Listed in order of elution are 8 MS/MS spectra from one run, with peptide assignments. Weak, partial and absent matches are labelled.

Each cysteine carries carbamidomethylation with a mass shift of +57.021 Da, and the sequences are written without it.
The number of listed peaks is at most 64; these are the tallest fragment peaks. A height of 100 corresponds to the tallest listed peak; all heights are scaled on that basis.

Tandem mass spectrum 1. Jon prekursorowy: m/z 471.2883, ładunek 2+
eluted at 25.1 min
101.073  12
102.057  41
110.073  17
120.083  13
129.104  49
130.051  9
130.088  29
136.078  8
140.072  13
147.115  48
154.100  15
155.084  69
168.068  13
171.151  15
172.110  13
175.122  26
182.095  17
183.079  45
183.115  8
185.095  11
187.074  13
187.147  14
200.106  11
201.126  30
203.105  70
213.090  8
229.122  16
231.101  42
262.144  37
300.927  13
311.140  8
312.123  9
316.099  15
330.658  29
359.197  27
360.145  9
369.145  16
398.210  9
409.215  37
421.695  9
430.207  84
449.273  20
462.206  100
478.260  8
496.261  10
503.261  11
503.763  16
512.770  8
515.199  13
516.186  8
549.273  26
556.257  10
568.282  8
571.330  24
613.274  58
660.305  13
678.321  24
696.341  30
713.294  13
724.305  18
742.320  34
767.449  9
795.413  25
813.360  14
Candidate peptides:
* TLRPVAER, probability 0.80
* none of these, probability 0.20
Annotation: 175.12 = y1, 187.15 = a2, 229.12 = y4-17^2+, 571.33 = y5, 767.45 = b7

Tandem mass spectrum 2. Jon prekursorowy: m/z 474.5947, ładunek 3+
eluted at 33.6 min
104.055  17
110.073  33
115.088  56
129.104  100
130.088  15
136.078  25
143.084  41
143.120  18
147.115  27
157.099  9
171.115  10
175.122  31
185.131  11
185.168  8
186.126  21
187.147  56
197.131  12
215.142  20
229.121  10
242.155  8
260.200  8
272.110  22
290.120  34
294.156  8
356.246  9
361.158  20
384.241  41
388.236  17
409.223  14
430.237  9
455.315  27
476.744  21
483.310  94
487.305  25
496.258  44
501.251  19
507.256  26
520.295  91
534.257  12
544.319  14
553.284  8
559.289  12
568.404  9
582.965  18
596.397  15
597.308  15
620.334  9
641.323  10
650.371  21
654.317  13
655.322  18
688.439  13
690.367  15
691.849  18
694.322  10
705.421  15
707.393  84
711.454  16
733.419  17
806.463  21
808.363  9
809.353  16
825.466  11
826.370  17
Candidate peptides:
* RGAVVIDNTSAYR, probability 0.99
Annotation: 136.08 = immonium Y, 175.12 = y1, 242.16 = b5^2+, 356.25 = a4, 384.24 = b4, 409.22 = y3, 455.32 = a5, 483.31 = b5, 496.26 = y4, 568.40 = a6, 596.40 = b6, 597.31 = y5, 694.32 = y6-17, 808.36 = y7-18, 809.35 = y7-17, 825.47 = b8, 826.37 = y7
Likely interfering peptide: AAVGYVVNR (2+), giving 143.08 = b2, 388.24 = y3, 487.31 = y4, 650.37 = y5, 707.39 = y6, 806.46 = y7

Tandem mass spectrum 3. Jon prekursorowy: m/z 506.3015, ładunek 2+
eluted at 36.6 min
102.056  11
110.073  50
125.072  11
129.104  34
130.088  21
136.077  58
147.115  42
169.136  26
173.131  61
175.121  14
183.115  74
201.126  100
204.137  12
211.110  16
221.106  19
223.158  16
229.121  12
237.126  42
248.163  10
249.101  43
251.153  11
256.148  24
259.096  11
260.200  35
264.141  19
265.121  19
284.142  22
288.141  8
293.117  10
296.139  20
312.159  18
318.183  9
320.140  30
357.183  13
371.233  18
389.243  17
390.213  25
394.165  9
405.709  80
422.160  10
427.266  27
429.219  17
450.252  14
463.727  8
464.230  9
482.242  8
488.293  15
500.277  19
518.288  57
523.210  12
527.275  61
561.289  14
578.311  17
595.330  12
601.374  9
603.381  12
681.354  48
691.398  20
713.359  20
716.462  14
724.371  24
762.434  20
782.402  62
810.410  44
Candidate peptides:
* TGHILELTK, probability 0.90
Annotation: 102.06 = immonium E, 110.07 = immonium H, 129.10 = y1-18, 130.09 = y1-17, 147.12 = y1, 248.16 = y2, 296.14 = b3, 427.27 = y7^2+, 603.38 = y5, 716.46 = y6

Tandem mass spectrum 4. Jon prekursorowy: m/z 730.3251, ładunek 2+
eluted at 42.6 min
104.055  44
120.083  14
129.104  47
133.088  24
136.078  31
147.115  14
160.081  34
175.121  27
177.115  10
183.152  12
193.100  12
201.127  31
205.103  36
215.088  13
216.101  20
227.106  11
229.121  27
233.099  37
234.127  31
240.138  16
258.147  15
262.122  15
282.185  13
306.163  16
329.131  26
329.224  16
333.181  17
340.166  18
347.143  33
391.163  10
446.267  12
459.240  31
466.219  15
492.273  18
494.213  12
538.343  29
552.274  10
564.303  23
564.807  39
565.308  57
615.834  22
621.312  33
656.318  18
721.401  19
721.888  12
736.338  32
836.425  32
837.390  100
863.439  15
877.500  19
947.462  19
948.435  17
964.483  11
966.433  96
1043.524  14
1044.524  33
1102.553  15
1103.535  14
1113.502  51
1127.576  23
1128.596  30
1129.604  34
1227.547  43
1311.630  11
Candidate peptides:
* MTNFETDESVMR, probability 0.99
Annotation: 104.06 = immonium M, 120.08 = immonium F, 175.12 = y1, 205.10 = a2, 215.09 = b2-18, 233.10 = b2, 306.16 = y2, 329.13 = b3-18, 347.14 = b3, 466.22 = a4, 494.21 = b4, 621.31 = y5, 736.34 = y6, 837.39 = y7, 966.43 = y8, 1113.50 = y9, 1227.55 = y10
Likely interfering peptide: AGKPLAPGANPSYQDGAFLGEK (3+), giving 147.12 = y1, 333.18 = y3, 446.27 = y4, 538.34 = b6, 721.40 = y7, 836.43 = y8, 877.50 = b10, 964.48 = y9, 1311.63 = y12

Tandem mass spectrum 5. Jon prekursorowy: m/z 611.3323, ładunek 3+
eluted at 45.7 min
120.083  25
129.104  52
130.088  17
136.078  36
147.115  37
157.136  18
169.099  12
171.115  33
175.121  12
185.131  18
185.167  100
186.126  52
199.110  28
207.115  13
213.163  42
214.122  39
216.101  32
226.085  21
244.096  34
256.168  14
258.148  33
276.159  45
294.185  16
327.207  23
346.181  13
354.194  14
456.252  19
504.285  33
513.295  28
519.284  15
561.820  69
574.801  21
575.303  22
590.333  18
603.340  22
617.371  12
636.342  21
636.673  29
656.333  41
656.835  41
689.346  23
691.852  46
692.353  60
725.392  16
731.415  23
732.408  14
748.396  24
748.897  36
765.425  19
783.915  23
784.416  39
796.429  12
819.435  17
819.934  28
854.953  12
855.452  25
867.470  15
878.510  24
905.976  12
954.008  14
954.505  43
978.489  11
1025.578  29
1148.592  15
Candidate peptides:
* NVLKPM(ox)DSSLNITLDR, probability 0.90
Annotation: 175.12 = y1, 186.13 = a2, 214.12 = b2, 327.21 = b3, 504.29 = y4, 617.37 = y5, 689.35 = y12^2+, 731.42 = y6

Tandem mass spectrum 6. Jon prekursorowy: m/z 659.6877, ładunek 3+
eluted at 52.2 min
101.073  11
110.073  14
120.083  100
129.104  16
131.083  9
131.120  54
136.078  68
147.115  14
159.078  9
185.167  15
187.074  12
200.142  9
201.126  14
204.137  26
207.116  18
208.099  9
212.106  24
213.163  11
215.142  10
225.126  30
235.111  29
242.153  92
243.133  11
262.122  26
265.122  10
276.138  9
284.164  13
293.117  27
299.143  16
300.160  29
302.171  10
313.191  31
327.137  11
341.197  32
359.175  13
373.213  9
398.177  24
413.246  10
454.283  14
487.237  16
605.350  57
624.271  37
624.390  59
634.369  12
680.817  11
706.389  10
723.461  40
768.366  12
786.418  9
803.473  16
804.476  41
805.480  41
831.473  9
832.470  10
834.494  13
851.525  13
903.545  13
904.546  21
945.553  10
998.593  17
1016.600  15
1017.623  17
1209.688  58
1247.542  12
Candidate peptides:
* LQAYYEPNFQVGLLHGK, probability 0.99
Annotation: 101.07 = immonium Q, 110.07 = immonium H, 120.08 = immonium F, 129.10 = y1-18, 136.08 = immonium Y, 147.12 = y1, 204.14 = y2, 207.12 = AY-28 internal, 212.11 = PN internal, 225.13 = b2-17, 235.11 = AY internal, 242.15 = b2, 262.12 = NF internal, 265.12 = YE-28 internal, 276.14 = FQ internal, 293.12 = YE internal, 299.14 = YY-28 internal, 313.19 = b3, 327.14 = YY internal, 341.20 = y3, 359.18 = PNF internal, 398.18 = AYY internal, 454.28 = y4, 487.24 = PNFQ internal, 605.35 = y11^2+, 624.39 = y6, 723.46 = y7, 768.37 = b6, 834.49 = y8-17, 851.53 = y8, 998.59 = y9, 1209.69 = y11

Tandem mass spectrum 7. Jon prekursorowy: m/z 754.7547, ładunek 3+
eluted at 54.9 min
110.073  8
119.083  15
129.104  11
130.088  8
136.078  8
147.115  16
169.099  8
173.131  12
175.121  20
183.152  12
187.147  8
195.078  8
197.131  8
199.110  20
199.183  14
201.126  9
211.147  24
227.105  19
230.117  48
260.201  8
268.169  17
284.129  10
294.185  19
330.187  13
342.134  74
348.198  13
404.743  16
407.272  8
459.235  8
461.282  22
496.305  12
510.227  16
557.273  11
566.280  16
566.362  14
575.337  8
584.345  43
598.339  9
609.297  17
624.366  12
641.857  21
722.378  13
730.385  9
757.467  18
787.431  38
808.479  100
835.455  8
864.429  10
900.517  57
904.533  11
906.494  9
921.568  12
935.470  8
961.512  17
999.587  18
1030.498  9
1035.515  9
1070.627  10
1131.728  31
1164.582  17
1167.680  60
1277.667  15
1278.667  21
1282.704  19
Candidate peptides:
* TPM(ox)ISLAEGNTPLIPLHNLSK, probability 0.90
Annotation: 110.07 = immonium H, 129.10 = y1-18, 130.09 = y1-17, 147.12 = y1, 199.11 = b2, 404.74 = y7^2+, 459.24 = b4, 461.28 = y8^2+, 566.36 = y10^2+, 575.34 = PLHNL internal, 598.34 = y5, 730.39 = b7, 808.48 = y7, 904.53 = y8-17, 921.57 = y8, 1030.50 = b10

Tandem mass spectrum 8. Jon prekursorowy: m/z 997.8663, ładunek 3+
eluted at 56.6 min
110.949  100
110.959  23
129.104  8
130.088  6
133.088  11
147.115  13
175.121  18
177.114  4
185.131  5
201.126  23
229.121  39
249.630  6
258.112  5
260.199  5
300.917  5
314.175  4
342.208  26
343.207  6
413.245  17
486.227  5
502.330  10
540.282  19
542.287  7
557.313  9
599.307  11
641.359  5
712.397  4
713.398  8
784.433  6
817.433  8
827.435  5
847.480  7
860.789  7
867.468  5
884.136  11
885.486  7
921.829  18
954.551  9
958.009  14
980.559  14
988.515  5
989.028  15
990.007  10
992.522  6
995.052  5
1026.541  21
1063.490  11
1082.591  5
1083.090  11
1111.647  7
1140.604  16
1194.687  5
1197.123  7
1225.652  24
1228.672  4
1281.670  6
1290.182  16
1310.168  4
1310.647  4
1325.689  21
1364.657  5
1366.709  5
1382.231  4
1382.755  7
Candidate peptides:
* DIIAEGIDIHGLAASTADRNNQVDELLK, probability 0.90
Annotation: 129.10 = y1-18, 130.09 = y1-17, 147.12 = y1, 185.13 = IA internal, 201.13 = a2, 229.12 = b2, 258.11 = AEG internal, 260.20 = y2, 314.18 = IAE internal, 342.21 = b3, 413.25 = b4, 502.33 = y4, 542.29 = b5, 599.31 = b6, 712.40 = b7, 827.44 = b8, 884.14 = y25^3+, 921.83 = y26^3+, 958.01 = y18^2+, 1026.54 = y19^2+, 1083.09 = y20^2+, 1140.60 = y21^2+, 1197.12 = y22^2+, 1225.65 = y23^2+, 1228.67 = y10, 1281.67 = y24-17^2+, 1290.18 = y24^2+, 1310.17 = b25^2+, 1325.69 = y25^2+, 1366.71 = b26^2+, 1382.23 = y26^2+

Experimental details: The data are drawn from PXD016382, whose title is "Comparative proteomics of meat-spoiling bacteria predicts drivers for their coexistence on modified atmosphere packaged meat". Conditions of this sample: material: bacterial cells; medium: meat simulation medium; time: exponential growth phase. Digested with trypsin. Tandem mass spectra were obtained on Q Exactive HF-X by means of HCD fragmentation.